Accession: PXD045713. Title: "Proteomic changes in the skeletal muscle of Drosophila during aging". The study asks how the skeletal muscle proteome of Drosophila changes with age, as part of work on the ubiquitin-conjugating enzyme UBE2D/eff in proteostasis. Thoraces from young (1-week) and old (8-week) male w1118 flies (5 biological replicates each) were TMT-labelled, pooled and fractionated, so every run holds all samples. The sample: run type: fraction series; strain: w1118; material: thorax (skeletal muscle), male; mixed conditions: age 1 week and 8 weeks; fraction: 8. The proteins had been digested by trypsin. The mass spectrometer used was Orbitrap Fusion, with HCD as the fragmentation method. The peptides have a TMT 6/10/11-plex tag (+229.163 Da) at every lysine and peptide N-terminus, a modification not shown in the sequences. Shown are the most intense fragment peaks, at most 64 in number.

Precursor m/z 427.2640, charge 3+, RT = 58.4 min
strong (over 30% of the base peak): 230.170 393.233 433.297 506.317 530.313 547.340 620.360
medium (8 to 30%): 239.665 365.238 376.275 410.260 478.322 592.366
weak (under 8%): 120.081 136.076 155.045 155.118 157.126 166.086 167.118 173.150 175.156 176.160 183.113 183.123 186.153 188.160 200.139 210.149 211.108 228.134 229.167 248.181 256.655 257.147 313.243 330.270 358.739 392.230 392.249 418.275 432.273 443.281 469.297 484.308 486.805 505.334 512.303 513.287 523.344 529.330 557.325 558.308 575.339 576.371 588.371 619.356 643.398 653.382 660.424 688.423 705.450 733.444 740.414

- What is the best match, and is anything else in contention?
  YINLNGK (confident, 98%)

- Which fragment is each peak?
  136.076 -> Imm-Y; 200.139 -> internal IN-CO; 228.134 -> internal IN; 230.170 -> intact tag; 365.238 -> a1; 376.275 -> y1; 393.233 -> b1; 433.297 -> y2; 478.322 -> a2; 506.317 -> b2; 529.330 -> y3-H2O; 530.313 -> y3-NH3; 547.340 -> y3; 592.366 -> a3; 620.360 -> b3; 643.398 -> y4-NH3; 660.424 -> y4; 705.450 -> a4; 733.444 -> b4

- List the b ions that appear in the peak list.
  b1, b2, b3 and b4.

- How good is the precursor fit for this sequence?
  0.0 ppm, based on a calculated m/z of 427.2640.

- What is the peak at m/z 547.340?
  The signal at m/z 547.340 is annotated y3: the last 3 residues (NGK), charge 1+.